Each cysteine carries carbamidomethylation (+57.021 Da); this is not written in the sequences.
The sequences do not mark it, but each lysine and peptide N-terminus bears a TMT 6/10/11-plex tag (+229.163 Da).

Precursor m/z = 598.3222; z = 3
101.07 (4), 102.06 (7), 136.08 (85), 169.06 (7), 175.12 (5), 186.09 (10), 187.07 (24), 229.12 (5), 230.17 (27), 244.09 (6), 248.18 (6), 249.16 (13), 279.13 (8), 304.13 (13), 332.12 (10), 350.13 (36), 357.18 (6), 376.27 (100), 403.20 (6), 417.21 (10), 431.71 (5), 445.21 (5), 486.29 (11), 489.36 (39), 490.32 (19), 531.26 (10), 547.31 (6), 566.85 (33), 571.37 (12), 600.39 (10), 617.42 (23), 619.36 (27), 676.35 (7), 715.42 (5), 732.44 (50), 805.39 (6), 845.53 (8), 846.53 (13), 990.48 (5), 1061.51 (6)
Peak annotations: immonium Q (101.07) | immonium E (102.06) | cleaved tag (230.17) | internal-IEN (357.18) | y1 (376.27) | y2 (490.32) | b3 (547.31) | y3 (619.36) | b4 (676.35) | y4-NH3 (715.42) | y4 (732.44) | b5 (805.39) | b7 (990.48) | b8 (1061.51)
Likeliest peptide: LGM[+15.9949]EEGQAIENK - 0.99
Modifications: oxidation on M3
Elemental formula: C70[13C]8H131N17[15N]2O26S
Error: +0.3 ppm
Protein: Protein translocase subunit SecA (secA, A0A6P1ZP92)
Position in protein: 563-574
Taxon: Oceanidesulfovibrio marinus
Precursor neutral mass: 1791.945 Da
Residues the ladder does not order: L1-M3, G6-Q7

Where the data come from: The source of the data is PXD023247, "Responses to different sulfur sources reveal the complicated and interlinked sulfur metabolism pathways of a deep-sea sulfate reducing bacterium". The sample analysed here came from Oceanidesulfovibrio marinus. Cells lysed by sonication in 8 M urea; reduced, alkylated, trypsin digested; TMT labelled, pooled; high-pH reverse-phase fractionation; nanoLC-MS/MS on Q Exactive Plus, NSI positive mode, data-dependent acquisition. Sample details: run type: fraction series; strain: CS1; material: cells. Digestion was done with trypsin. MS/MS on Q Exactive Plus, fragmentation by HCD.